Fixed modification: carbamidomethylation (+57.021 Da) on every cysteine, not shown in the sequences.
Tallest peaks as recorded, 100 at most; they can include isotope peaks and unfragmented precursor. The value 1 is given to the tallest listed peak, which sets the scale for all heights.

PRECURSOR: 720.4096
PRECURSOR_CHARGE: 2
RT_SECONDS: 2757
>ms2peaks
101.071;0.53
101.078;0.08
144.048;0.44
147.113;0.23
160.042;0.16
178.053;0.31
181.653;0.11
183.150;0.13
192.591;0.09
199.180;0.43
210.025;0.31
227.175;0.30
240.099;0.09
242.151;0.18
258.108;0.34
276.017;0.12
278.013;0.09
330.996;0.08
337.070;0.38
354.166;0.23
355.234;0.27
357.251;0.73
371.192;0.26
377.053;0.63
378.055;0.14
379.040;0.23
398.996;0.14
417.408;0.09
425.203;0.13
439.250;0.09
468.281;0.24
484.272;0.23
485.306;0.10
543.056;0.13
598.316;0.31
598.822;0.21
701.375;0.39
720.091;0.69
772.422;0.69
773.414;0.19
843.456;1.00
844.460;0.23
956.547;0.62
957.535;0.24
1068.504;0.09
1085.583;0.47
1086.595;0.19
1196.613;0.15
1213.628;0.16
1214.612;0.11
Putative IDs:
1. LLQELAASEQPLK (confidence 99%)
PTMs: none | Theoretical neutral mass: 1438.8031 Da | Error: +1.0 ppm | Share of listed intensity explained: 61% | Bond coverage: 9 of 12 | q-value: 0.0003 | Measured neutral mass: 1438.805 Da
Marked peaks: 147.113 (y1); 357.251 (y3); 485.306 (y4); 701.375 (y6); 772.422 (y7); 843.456 (y8); 956.547 (y9); 1085.583 (y10); 1213.628 (y11); 227.175 (b2); 355.234 (b3); 484.272 (b4); 468.281 (y4-NH3); 1196.613 (y11-NH3); 598.316 (y11-H2O²⁺); 199.180 (a2); 240.099 (internal QE-H2O); 242.151 (internal LQ); 258.108 (internal QE); 371.192 (internal LQE); 101.071 (immonium Q); 598.822 (y11-H2O²⁺+i); 844.460 (y8+i); 1086.595 (y10+i)

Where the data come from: Proteins were cut into peptides with trypsin. Acquisition details: instrument Q Exactive, fragmentation HCD.